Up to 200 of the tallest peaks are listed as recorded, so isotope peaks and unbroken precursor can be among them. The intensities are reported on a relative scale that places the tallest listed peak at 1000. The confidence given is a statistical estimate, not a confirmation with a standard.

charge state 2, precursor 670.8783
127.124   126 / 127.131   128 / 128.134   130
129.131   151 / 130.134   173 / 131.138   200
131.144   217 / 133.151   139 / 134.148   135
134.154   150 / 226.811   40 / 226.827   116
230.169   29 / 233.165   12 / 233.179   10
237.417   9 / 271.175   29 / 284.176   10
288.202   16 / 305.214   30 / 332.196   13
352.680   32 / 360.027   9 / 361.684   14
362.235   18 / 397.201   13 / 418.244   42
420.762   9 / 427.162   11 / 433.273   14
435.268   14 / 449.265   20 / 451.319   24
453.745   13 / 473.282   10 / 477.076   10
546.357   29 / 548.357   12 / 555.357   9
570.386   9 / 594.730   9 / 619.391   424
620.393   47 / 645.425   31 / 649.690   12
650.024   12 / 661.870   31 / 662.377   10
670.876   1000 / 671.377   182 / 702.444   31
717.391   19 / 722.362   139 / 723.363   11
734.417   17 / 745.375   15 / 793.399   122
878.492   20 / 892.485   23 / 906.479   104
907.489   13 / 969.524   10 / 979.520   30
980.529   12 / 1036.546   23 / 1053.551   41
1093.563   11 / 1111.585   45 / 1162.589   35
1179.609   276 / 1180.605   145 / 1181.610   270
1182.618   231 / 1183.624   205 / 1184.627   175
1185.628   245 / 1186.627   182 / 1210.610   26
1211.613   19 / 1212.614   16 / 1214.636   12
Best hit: [TMTpro]-GSGTDALFLR
Probability correct: 99%
Competing matches: none in contention
Mass error: -0.0 ppm
Share of listed intensity explained: 61%
Bond coverage: 7 of 9
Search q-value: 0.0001
Measured neutral mass: 1339.742 Da
Fragment annotation: 127.124 = tag reporter, 127.131 = tag reporter, 128.134 = tag reporter, 129.131 = tag reporter, 130.134 = tag reporter, 131.138 = tag reporter, 131.144 = tag reporter, 133.151 = tag reporter, 134.148 = tag reporter, 134.154 = tag reporter, 271.175 = y2-NH3, 288.202 = y2, 305.214 = tag ion, 332.196 = internal-ALF, 362.235 = b1, 435.268 = y3, 449.265 = b2, 548.357 = y4, 619.391 = y5, 620.393 = y5 M+1, 661.870 = precursor-H2O++, 662.377 = precursor-H2O++ M+1, 670.876 = precursor++, 671.377 = precursor++ M+1, 717.391 = y6-NH3, 722.362 = b5, 723.363 = b5 M+1, 734.417 = y6, 793.399 = b6, 878.492 = a7, 892.485 = y8, 906.479 = b7, 907.489 = b7 M+1, 979.520 = y9, 980.529 = y9 M+1, 1053.551 = b8

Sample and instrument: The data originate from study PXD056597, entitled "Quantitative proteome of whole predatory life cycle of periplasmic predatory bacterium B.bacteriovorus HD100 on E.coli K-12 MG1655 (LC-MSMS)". Derived from Bdellovibrio bacteriovorus HD100. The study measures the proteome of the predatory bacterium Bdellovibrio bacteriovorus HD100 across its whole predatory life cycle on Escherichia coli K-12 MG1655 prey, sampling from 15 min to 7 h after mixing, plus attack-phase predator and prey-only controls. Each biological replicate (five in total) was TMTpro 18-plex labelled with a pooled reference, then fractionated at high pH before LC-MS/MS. Conditions of this sample: strain: HD100 and K-12 MG1655; material: cell pellet; genotype: wild type; medium: Ca/HEPES buffer. The digestion used trypsin. The instrument was Orbitrap Fusion Lumos.